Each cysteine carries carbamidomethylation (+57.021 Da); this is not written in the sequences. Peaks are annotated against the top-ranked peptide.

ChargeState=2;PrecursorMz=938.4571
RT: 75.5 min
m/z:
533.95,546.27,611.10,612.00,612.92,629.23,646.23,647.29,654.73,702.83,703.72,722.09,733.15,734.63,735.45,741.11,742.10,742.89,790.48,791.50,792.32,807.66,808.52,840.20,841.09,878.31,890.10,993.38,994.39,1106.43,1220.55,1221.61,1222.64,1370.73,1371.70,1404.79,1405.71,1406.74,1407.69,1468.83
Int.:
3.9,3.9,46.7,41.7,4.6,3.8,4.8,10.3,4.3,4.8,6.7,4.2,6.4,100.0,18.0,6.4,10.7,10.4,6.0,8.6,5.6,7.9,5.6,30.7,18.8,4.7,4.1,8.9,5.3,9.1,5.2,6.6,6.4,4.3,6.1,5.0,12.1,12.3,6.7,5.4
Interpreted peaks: y12 at 1370.73 | y13²⁺ +P at 734.63 | y5-NH3 at 629.23 | b14-H2O at 1468.83
ID: SSSFPPASELNLQQDQK
Confidence: 0.55
Close rivals: none found
Observed mass: 1874.900 Da

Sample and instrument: The sample was sourced from Homo sapiens. Conditions of this sample: strain: HEK293 Flp-In T-REx; material: centrosome-nucleus complexes; extract: streptavidin pull-down (BioID). The proteins were cleaved with trypsin. Data were collected with CID fragmentation on Orbitrap Fusion. Fragments were measured at unit resolution, so match them within 0.5 m/z.